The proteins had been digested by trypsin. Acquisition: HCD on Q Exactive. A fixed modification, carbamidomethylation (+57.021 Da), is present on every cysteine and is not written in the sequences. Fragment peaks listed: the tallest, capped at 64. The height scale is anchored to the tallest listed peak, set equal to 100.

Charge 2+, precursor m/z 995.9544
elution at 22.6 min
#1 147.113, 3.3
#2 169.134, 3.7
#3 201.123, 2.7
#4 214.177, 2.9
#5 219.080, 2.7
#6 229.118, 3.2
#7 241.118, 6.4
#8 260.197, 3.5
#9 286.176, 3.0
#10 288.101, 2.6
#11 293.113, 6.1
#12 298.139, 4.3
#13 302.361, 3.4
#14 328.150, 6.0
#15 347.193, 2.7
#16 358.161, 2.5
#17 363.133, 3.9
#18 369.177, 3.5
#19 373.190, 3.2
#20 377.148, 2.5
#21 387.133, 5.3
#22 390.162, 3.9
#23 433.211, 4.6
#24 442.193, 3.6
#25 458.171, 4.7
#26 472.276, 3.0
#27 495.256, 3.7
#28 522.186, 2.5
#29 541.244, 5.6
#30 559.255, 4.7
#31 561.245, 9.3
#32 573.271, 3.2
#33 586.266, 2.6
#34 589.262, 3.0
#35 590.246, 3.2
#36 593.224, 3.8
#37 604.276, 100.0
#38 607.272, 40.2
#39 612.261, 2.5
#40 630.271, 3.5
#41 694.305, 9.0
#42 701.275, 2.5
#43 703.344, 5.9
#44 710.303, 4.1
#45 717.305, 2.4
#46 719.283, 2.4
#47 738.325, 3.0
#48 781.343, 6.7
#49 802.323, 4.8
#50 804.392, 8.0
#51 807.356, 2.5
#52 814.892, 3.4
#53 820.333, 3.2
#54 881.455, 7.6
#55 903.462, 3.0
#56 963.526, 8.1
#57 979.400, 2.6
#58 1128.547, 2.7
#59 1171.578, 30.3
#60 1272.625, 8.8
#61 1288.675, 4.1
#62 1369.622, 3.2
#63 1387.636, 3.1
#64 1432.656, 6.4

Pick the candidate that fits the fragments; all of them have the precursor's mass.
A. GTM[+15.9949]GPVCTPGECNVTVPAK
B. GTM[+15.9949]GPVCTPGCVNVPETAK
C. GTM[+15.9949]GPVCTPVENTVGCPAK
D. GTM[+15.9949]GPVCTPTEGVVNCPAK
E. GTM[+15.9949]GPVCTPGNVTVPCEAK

Candidate E. Match counts for b and y ions: 9 for A, 9 for B, 9 for C, 9 for D and 15 for E.

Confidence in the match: 0.99
Peak labels:
ion	m/z
y1	147.113
y2-NH3	201.123
b3-H2O	288.101
y3	347.193
b4	363.133
int PCE	387.133
int PCEA	458.171
b6-CH4SO	495.256
b6-H2O	541.244
b6	559.255
y5-H2O	586.266
y5	604.276
b7-H2O	701.275
y6	703.344
b7	719.283
b8-H2O	802.323
y7	804.392
y15²⁺	814.892
b8	820.333
y8	903.462
y11	1171.578
y12	1272.625
b14-H2O	1369.622
b14	1387.636
y13	1432.656